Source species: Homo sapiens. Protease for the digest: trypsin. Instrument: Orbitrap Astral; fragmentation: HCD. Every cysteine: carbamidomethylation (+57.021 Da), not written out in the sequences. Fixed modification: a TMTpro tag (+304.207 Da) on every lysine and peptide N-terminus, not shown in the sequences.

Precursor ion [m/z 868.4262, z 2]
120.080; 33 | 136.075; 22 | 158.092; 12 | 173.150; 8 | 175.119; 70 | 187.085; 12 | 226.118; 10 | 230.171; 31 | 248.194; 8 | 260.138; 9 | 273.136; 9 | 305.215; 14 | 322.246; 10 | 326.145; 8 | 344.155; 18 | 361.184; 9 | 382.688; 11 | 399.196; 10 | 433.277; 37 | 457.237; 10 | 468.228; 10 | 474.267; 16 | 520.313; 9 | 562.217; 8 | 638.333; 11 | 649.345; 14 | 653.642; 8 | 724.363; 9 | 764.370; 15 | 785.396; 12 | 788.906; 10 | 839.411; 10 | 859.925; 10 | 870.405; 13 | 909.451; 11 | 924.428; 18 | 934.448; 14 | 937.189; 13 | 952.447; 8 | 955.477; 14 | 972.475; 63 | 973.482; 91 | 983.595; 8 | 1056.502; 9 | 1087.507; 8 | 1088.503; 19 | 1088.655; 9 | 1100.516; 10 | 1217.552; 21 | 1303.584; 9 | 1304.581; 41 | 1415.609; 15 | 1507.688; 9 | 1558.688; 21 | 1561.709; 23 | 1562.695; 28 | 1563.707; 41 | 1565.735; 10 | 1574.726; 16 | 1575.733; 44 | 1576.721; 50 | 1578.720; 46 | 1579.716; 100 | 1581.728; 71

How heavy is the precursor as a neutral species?
Take the m/z, subtract 1.00728, multiply what remains by 2, and you get 1734.838 Da.

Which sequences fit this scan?
QSEDSTFYLGER (prob. 99%)

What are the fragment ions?
- 175.119: y1
- 361.184: y3
- 474.267: y4
- 972.475: y8
- 1087.507: y9
- 1303.584: y11
- 433.277: b1
- 520.313: b2
- 649.345: b3
- 764.370: b4
- 952.447: b6
- 1561.709: b11
- 158.092: y1-NH3
- 344.155: y3-NH3
- 457.237: y4-NH3
- 934.448: b6-H2O
- 859.925: p-NH3^2
- 120.080: immonium F
- 136.075: immonium Y
- 305.215: intact tag

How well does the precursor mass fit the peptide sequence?
Error -0.4 ppm vs. calculated m/z 868.4265.